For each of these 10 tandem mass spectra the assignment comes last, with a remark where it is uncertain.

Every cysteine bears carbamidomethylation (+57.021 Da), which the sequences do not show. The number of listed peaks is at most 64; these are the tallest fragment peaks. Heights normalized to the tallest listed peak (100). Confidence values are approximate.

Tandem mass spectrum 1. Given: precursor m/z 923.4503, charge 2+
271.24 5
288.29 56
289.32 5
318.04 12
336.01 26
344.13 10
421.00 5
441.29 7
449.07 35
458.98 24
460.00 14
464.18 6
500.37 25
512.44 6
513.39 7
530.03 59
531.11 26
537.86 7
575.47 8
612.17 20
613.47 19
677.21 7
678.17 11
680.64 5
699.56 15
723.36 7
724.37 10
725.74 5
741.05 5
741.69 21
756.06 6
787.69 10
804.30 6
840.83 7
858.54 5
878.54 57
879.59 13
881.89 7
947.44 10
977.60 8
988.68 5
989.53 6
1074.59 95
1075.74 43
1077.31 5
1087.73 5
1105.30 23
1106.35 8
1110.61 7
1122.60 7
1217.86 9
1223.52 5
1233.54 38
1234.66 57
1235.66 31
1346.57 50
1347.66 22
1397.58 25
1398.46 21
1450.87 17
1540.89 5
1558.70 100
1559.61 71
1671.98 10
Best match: [Formyl]-GSYIYCPVHQLPDIR
ID confidence: fairly confident, 90%
Alternatives: nothing close
Backbone bonds with an ion: 11 of 14
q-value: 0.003
Order not fixed by the main ion series: G1-Y3, P12-D13
Fragment ions: 288.29 [y2]; 500.37 [y4]; 613.47 [y5]; 741.69 [y6]; 878.54 [y7]; 977.60 [y8]; 1074.59 [y9]; 537.86 [y9^2]; 1234.66 [y10]; 1397.58 [y11]; 699.56 [y11^2]; 756.06 [y12^2]; 336.01 [b3]; 449.07 [b4]; 612.17 [b5]; 1105.30 [b9]; 1233.54 [b10]; 1346.57 [b11]; 1558.70 [b13]; 1671.98 [b14]; 271.24 [y2-NH3]; 723.36 [y6-H2O]; 724.37 [y6-NH3]; 318.04 [b3-H2O]; 879.59 [y7 M+1]; 1075.74 [y9 M+1]; 1106.35 [b9 M+1]; 1235.66 [y10 M+1]; 1347.66 [b11 M+1]; 1398.46 [y11 M+1]; 1559.61 [b13 M+1]

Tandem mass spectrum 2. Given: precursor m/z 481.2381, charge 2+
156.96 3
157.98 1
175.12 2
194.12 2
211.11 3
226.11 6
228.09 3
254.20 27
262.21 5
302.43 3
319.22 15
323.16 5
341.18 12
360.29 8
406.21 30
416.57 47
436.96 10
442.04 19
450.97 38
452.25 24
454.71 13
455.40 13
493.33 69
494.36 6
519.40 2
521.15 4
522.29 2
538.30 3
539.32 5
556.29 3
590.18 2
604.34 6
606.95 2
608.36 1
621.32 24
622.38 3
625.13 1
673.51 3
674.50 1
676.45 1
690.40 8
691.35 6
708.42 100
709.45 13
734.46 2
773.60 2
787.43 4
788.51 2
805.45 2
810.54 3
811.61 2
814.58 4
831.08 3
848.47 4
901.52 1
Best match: [Delta:H(2)C(2)]-LNSQSSGSR
ID confidence: fairly confident, 85%
Alternatives: anything else [doubtful, 15%]
Backbone bonds with an ion: 7 of 8
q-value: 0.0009
Order not fixed by the main ion series: L1-N2
Fragment ions: 175.12 [y1]; 262.21 [y2]; 319.22 [y3]; 406.21 [y4]; 493.33 [y5]; 621.32 [y6]; 708.42 [y7]; 254.20 [b2]; 341.18 [b3]; 556.29 [b5]; 787.43 [b8]; 604.34 [y6-NH3]; 690.40 [y7-H2O]; 323.16 [b3-H2O]; 452.25 [b4-NH3]; 538.30 [b5-H2O]; 539.32 [b5-NH3]; 226.11 [a2]; 494.36 [y5 M+1]; 622.38 [y6 M+1]; 709.45 [y7 M+1]; 788.51 [b8 M+1]

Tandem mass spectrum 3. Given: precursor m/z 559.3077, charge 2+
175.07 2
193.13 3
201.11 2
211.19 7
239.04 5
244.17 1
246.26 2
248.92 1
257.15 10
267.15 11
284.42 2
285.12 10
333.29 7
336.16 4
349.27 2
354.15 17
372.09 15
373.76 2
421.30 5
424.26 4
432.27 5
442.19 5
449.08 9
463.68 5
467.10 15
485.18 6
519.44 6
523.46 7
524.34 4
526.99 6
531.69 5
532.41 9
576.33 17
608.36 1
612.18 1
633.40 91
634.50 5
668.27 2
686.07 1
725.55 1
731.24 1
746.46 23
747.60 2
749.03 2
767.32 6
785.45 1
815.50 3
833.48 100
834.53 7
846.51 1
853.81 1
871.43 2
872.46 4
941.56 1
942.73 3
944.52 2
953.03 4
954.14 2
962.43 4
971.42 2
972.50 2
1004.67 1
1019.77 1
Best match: [Acetyl]-LESLGGSVSVK
ID confidence: leaning, 80%
Alternatives: anything else [doubtful, 20%]
Fragment ions: 246.26 [y2]; 333.29 [y3]; 432.27 [y4]; 519.44 [y5]; 576.33 [y6]; 633.40 [y7]; 746.46 [y8]; 373.76 [y8^2]; 833.48 [y9]; 962.43 [y10]; 285.12 [b2]; 372.09 [b3]; 485.18 [b4]; 785.45 [b8]; 872.46 [b9]; 815.50 [y9-H2O]; 944.52 [y10-H2O]; 267.15 [b2-H2O]; 354.15 [b3-H2O]; 467.10 [b4-H2O]; 767.32 [b8-H2O]; 257.15 [a2]; 634.50 [y7 M+1]; 747.60 [y8 M+1]; 834.53 [y9 M+1]

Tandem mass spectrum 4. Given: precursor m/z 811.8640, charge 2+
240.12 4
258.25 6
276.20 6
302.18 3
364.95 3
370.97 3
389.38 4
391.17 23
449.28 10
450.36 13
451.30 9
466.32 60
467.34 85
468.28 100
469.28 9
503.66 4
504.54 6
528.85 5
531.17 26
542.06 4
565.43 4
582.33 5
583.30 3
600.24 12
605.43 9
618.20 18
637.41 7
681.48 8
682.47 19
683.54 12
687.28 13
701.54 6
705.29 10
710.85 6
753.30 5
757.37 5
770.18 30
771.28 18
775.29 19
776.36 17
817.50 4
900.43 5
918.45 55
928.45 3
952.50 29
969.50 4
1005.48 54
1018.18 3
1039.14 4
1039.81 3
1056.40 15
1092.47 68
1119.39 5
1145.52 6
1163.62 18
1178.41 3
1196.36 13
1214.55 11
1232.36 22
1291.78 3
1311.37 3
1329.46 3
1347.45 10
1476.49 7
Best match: AMEQASSTPDTIDEK
ID confidence: confident, 99%
Alternatives: nothing close
Backbone bonds with an ion: 11 of 14
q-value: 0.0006
Order not fixed by the main ion series: A1-M2, E3-Q4, P9-D10
Fragment ions: 276.20 [y2]; 391.17 [y3]; 605.43 [y5]; 817.50 [y7]; 918.45 [y8]; 1005.48 [y9]; 1092.47 [y10]; 1163.62 [y11]; 582.33 [y11^2]; 710.85 [y13^2]; 531.17 [b5]; 618.20 [b6]; 705.29 [b7]; 1119.39 [b11]; 1347.45 [b13]; 1476.49 [b14]; 258.25 [y2-H2O]; 900.43 [y8-H2O]; 1145.52 [y11-H2O]; 637.41 [y12-H2O^2]; 600.24 [b6-H2O]; 687.28 [b7-H2O]; 1214.55 [b12-H2O]; 1329.46 [b13-H2O]

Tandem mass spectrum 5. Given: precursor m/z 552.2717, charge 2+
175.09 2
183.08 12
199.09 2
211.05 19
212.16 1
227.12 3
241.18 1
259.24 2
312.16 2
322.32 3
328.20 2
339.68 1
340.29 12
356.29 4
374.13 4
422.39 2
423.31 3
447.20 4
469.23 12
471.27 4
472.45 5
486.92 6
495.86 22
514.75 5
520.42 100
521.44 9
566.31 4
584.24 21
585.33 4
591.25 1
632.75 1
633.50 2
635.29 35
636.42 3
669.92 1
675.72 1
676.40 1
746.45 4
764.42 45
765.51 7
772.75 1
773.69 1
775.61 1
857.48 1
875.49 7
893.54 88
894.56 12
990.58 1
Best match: not identified

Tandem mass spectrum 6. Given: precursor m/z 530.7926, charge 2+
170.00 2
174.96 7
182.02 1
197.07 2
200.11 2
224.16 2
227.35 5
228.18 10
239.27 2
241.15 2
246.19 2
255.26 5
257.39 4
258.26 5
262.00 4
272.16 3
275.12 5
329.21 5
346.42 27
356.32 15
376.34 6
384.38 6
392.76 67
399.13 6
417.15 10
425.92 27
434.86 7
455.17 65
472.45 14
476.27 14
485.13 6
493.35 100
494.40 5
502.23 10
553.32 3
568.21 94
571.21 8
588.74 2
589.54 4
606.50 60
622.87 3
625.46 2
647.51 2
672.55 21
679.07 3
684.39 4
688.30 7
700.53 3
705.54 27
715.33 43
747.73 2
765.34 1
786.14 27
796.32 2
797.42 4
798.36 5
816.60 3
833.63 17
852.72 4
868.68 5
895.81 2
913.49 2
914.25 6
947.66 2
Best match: [Formyl]-AGAQVIFAQK
ID confidence: fairly confident, 90%
Alternatives: nothing close
Backbone bonds with an ion: 6 of 9
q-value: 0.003
Order not fixed by the main ion series: A1-A3, Q9-K10
Fragment ions: 275.12 [y2]; 346.42 [y3]; 493.35 [y4]; 606.50 [y5]; 705.54 [y6]; 833.63 [y7]; 417.15 [y7^2]; 228.18 [b3]; 356.32 [b4]; 455.17 [b5]; 568.21 [b6]; 715.33 [b7]; 258.26 [y2-NH3]; 329.21 [y3-NH3]; 476.27 [y4-NH3]; 816.60 [y7-NH3]; 200.11 [a3]; 494.40 [y4 M+1]

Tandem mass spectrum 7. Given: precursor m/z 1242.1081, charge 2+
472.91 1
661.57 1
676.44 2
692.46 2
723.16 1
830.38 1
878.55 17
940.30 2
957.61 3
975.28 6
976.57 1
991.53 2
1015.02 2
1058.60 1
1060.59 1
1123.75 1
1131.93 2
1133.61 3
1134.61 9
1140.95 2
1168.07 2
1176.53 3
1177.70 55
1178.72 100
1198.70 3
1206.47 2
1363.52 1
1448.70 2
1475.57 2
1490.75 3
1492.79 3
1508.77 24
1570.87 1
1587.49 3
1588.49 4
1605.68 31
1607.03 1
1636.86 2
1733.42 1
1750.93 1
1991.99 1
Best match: VYGTALQNGAPYQEIPQSESFAL
ID confidence: fairly confident, 90%
Alternatives: nothing close
Backbone bonds with an ion: 3 of 22
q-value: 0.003
Order not fixed by the main ion series: V1-A10, P11-E14, P16-L23
Fragment ions: 878.55 [y8]; 991.53 [y9]; 1508.77 [y13]; 1492.79 [b14]; 1605.68 [b15]; 1490.75 [y13-H2O]; 957.61 [b10-H2O]

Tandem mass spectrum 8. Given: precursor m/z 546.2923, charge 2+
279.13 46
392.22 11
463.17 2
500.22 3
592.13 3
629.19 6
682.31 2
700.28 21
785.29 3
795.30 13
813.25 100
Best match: LTWVEAIPY
ID confidence: confident, 99%
Alternatives: nothing close
Backbone bonds with an ion: 4 of 8
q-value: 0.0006
Order not fixed by the main ion series: L1-V4, P8-Y9
Fragment ions: 279.13 [y2]; 392.22 [y3]; 463.17 [y4]; 592.13 [y5]; 500.22 [b4]; 629.19 [b5]; 700.28 [b6]; 813.25 [b7]; 682.31 [b6-H2O]; 795.30 [b7-H2O]; 785.29 [a7]

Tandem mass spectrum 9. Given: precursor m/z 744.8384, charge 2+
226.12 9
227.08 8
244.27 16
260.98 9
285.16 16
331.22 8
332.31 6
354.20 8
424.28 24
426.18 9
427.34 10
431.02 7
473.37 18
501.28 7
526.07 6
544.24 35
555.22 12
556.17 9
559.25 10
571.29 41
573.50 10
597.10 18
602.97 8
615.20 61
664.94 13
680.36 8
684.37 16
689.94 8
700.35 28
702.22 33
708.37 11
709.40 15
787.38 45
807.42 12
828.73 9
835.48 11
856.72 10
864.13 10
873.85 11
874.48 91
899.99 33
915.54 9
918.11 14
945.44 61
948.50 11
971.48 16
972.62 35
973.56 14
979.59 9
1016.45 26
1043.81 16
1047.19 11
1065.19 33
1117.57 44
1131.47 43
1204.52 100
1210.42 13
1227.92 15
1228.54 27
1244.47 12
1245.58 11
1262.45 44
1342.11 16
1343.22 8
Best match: [Acetyl]-LAMDAASSEFYNK
ID confidence: fairly confident, 85%
Alternatives: anything else [doubtful, 15%]
Backbone bonds with an ion: 10 of 12
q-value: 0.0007
Order not fixed by the main ion series: L1-A2, N12-K13
Fragment ions: 424.28 [y3]; 571.29 [y4]; 700.35 [y5]; 787.38 [y6]; 874.48 [y7]; 945.44 [y8]; 1016.45 [y9]; 1131.47 [y10]; 1262.45 [y11]; 544.24 [b5]; 615.20 [b6]; 702.22 [b7]; 1228.54 [b11]; 526.07 [b5-H2O]; 684.37 [b7-H2O]; 1210.42 [b11-H2O]; 473.37 [y8^2 or b4]

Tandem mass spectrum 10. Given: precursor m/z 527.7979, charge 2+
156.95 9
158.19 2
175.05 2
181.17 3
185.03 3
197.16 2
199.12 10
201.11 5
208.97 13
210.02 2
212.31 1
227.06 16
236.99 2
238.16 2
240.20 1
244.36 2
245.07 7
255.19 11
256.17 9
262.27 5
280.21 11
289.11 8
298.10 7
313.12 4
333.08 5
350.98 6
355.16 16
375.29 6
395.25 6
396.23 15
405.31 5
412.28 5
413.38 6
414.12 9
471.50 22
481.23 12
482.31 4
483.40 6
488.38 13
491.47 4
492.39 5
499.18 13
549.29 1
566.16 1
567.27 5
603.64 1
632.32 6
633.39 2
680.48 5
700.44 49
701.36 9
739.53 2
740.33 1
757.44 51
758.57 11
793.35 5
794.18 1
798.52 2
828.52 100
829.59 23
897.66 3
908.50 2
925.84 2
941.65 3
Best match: [Delta:H(2)C(2)]-ISAGPDLISR
ID confidence: leaning, 75%
Alternatives: anything else [doubtful, 25%]
Fragment ions: 175.05 [y1]; 262.27 [y2]; 375.29 [y3]; 488.38 [y4]; 700.44 [y6]; 757.44 [y7]; 828.52 [y8]; 227.06 [b2]; 298.10 [b3]; 355.16 [b4]; 567.27 [b6]; 680.48 [b7]; 793.35 [b8]; 245.07 [y2-NH3]; 739.53 [y7-H2O]; 280.21 [b3-H2O]; 549.29 [b6-H2O]; 199.12 [a2]; 701.36 [y6 M+1]; 758.57 [y7 M+1]; 794.18 [b8 M+1]; 829.59 [y8 M+1]

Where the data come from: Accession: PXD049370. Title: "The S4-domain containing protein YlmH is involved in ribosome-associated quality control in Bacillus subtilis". Sampled organism(s): Bacillus subtilis subsp. subtilis str. 168. Protease: trypsin. The instrument was Q Exactive Plus. Fragment tolerance: 0.5 m/z.